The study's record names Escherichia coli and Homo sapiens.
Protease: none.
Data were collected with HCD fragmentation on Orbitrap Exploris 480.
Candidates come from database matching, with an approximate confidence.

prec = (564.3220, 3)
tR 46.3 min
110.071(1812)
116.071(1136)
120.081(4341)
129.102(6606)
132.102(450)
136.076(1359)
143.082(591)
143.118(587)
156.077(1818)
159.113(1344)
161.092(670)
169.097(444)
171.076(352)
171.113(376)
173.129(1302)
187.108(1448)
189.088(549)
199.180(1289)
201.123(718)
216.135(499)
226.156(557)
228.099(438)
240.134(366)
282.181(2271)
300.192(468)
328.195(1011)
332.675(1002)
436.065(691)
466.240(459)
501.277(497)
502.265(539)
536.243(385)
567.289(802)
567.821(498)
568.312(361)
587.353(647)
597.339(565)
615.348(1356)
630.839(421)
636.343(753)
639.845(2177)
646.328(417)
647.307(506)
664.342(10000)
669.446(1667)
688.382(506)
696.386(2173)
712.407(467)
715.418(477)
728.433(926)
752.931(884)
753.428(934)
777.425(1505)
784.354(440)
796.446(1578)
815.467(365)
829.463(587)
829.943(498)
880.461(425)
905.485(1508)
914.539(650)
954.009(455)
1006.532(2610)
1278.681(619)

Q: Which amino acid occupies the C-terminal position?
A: That is tyrosine (Y).

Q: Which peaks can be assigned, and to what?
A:
- y3 +QRY, 466.240
- y4 +T, 567.289
- y5 +P, 664.342
- y5^2, 332.675
- y6 +I, 777.425
- y7 +Q, 905.485
- y8 +T, 1006.532
- y9^2 +K, 567.821
- y11 +GS, 1278.681
- y11^2, 639.845
- y12^2 +I, 696.386
- y13^2 +L, 752.931
- y14^2 +S, 796.446
- b2 +VS, 187.108
- b3 +L, 300.192
- b9, 914.539
- y5-H2O, 646.328
- y11-H2O^2, 630.839
- b2-H2O, 169.097
- b3-H2O, 282.181
- a2, 159.113
- internal-IG-CO, 143.118
- internal-IG, 171.113
- internal-SL-CO, 173.129
- internal-SL, 201.123
- internal-SK, 216.135
- imm(Y), 136.076
- y13^2 13C, 753.428

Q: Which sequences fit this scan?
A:
1. VSLIGSKTQIPTQRY (0.99)

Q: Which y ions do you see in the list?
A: y3, y4, y5, y6, y7, y8, y9, y11, y12, y13 and y14.

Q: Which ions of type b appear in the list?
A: b2, b3 and b9.

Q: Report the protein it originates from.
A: Proteasome subunit alpha type-1 (PSMA1, P25786, Homo sapiens), residues 109 to 123.